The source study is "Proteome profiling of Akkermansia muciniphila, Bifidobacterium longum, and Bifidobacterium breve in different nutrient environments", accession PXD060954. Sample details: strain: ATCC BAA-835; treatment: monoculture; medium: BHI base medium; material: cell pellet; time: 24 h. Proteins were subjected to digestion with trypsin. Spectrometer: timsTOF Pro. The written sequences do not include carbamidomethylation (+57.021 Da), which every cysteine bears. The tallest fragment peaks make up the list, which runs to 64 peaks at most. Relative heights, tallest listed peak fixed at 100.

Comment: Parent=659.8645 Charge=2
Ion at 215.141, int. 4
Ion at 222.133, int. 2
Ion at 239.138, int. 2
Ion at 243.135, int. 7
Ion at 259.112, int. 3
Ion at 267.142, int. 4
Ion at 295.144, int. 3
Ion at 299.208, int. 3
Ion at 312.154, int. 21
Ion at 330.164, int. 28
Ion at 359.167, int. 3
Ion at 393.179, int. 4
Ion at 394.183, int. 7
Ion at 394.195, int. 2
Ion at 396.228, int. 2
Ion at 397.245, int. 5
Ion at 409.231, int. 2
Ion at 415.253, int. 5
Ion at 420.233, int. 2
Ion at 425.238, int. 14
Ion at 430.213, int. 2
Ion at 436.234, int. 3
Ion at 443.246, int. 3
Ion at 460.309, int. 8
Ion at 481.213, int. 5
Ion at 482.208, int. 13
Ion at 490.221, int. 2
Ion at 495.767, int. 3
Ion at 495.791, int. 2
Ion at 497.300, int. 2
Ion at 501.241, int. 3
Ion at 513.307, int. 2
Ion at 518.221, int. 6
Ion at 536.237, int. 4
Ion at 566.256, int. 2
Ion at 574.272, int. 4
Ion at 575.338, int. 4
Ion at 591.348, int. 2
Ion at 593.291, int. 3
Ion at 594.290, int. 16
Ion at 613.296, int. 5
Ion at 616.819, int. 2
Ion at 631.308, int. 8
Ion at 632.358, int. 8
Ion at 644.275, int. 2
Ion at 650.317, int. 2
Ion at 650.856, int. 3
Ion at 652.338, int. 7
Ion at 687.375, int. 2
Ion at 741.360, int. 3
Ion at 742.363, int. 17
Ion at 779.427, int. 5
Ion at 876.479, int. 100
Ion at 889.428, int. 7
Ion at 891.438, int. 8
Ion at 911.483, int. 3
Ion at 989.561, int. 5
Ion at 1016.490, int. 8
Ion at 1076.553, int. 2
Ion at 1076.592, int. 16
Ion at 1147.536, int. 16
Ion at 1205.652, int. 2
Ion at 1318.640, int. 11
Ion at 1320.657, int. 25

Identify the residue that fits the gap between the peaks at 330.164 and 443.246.
gap=113.082; residue=leucine or isoleucine (L/I); residue mass=113.084

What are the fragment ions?
y4	460.309
y5 +D	575.338
y6 +G	632.358
y7 +F	779.427
y8 +P	876.479
y9 +L	989.561
y10 +S	1076.592
b2 +IE	243.135
b3 +S	330.164
b4 +L	443.246
b6 +PF	687.375
b3-18	312.154
b4-18	425.238
a2	215.141
a4	415.253
parent-18^2	650.856
int. PFGDT	518.221
int. PFGDTI	631.308

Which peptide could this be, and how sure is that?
{"IESLPFGDTIVK": "secure"}

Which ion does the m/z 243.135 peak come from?
m/z 243.135 is due to b2, that is, the first 2 residues (IE), charge 1+.